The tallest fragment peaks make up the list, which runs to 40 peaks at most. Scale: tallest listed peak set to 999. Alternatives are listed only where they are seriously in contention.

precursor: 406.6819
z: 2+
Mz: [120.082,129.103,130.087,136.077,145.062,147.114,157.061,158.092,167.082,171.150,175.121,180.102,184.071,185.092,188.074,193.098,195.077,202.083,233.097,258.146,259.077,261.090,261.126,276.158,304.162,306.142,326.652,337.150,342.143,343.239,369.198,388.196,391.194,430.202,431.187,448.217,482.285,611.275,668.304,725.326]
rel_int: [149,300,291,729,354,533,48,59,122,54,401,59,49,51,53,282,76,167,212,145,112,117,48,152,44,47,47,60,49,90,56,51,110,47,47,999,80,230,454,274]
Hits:
1. SGGYGSER	99%
Modifications: none
Monoisotopic mass: 811.3460 Da
Mass error: +3.9 ppm
Matched intensity: 55%
Bond coverage: 7 of 7
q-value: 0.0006
Precursor neutral mass: 811.349 Da
Order taken from the database: none
Interpreted peaks: y1 = 175.121; y2 = 304.162; y3 = 391.194; y4 = 448.217; y5 = 611.275; y5(2+) = 306.142; y6 = 668.304; y7 = 725.326; b2 = 145.062; b3 = 202.083; y1-NH3 = 158.092; y4-H2O = 430.202; y4-NH3 = 431.187; b3-H2O = 184.071; Imm-Y = 136.077

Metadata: Source organism: Arabidopsis thaliana. Conditions of this sample: strain: Col-0; genotype: wild type; material: seedlings (cotyledons); treatment: lincomycin; time: 6 days after sowing; extract: soluble protein fraction. Protease used: trypsin. What were the spectra measured on? Q Exactive.